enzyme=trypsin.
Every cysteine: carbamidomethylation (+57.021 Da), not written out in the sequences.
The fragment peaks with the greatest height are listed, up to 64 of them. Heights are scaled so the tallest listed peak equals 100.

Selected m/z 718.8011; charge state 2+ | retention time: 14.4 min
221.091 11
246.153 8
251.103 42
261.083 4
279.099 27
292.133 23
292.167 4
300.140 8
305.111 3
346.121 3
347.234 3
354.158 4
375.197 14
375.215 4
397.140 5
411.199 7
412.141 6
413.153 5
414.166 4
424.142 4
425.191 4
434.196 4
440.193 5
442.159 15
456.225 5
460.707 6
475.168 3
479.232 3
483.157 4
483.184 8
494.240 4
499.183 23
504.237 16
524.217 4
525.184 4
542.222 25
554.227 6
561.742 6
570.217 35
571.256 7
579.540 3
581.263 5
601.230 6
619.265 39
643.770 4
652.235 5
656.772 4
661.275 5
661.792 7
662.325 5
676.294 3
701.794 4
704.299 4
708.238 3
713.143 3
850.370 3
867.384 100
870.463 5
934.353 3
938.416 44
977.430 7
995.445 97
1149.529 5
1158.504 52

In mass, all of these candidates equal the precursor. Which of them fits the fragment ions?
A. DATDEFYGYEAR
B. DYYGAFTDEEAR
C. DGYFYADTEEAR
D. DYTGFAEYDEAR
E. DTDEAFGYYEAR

Answer: B
Matching the b and y ions to the spectrum gives 4 for A, 14 for B, 5 for C, 5 for D and 3 for E.

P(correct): 99%
Identified fragments: int YG at 221.09, y2 at 246.15, a2 at 251.10, b2-H2O at 261.08, b2 at 279.10, int YGA at 292.13, int TDE at 346.12, y3 at 375.20, a3 at 414.17, b3-H2O at 424.14, y7-H2O^2 at 425.19, y7^2 at 434.20, b3 at 442.16, y8-H2O^2 at 460.71, int TDEE at 475.17, b4 at 499.18, y4 at 504.24, a5 at 542.22, b5 at 570.22, y10-NH3^2 at 571.26, y5 at 619.27, y11^2 at 661.28, y7-NH3 at 850.37, y7 at 867.38, y8 at 938.42, y9-H2O at 977.43, y9 at 995.45, y10 at 1158.50